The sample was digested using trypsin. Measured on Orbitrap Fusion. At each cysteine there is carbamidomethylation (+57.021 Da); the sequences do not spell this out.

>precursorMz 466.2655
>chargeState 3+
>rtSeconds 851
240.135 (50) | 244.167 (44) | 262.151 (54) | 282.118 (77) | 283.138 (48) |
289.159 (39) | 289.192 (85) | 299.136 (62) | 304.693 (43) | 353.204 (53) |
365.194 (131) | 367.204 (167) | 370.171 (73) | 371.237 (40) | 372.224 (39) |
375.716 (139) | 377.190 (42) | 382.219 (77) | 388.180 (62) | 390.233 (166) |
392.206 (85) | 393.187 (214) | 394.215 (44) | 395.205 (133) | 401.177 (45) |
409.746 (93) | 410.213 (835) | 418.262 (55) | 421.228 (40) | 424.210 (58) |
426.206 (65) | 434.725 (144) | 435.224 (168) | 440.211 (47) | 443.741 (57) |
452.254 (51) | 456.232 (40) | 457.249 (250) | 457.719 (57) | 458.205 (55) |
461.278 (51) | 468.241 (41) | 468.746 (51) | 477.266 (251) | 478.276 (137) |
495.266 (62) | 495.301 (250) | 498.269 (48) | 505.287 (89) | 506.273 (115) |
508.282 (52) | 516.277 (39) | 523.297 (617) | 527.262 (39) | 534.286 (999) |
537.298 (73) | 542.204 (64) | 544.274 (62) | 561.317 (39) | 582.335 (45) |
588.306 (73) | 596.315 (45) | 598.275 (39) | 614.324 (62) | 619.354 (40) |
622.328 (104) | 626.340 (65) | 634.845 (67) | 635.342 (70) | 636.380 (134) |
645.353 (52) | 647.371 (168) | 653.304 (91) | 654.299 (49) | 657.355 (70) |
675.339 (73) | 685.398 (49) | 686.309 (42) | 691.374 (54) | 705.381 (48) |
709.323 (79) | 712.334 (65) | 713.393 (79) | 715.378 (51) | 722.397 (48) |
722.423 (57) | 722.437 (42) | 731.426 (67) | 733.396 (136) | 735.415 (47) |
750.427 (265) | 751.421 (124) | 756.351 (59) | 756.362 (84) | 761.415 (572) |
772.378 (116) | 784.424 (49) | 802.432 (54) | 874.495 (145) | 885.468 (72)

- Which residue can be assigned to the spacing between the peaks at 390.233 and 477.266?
  Taking the difference yields 87.033, in agreement with serine (S), residue mass 87.032.

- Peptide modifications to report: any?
  No, there is none to report.

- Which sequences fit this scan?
  KSGHIINIGSTAAK
Match confidence: 0.99

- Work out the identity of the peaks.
  390.23 -> y4 | 477.27 -> y5 | 534.29 -> y6 | 647.37 -> y7 | 761.42 -> y8 | 874.50 -> y9 | 634.85 -> y13++ | 410.21 -> b4 | 523.30 -> b5 | 262.15 -> b5++ | 636.38 -> b6 | 750.43 -> b7 | 375.72 -> b7++ | 372.22 -> y4-H2O | 516.28 -> y6-H2O | 582.34 -> y12-H2O++ | 626.34 -> y13-NH3++ | 392.21 -> b4-H2O | 393.19 -> b4-NH3 | 505.29 -> b5-H2O | 506.27 -> b5-NH3 | 619.35 -> b6-NH3 | 733.40 -> b7-NH3 | 367.20 -> b7-NH3++ | 452.25 -> b9-NH3++ | 382.22 -> a4 | 495.30 -> a5 | 722.42 -> a7 | 282.12 -> int SGH | 395.21 -> int SGHI | 478.28 -> int HIIN | 635.34 -> y13++ isotope

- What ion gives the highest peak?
  m/z 534.286: y6, the last 6 residues (GSTAAK), charge 1+.

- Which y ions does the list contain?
  y4, y5, y6, y7, y8, y9 and y13.

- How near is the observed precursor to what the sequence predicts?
  Theoretical m/z 466.2684; mass error -6.2 ppm.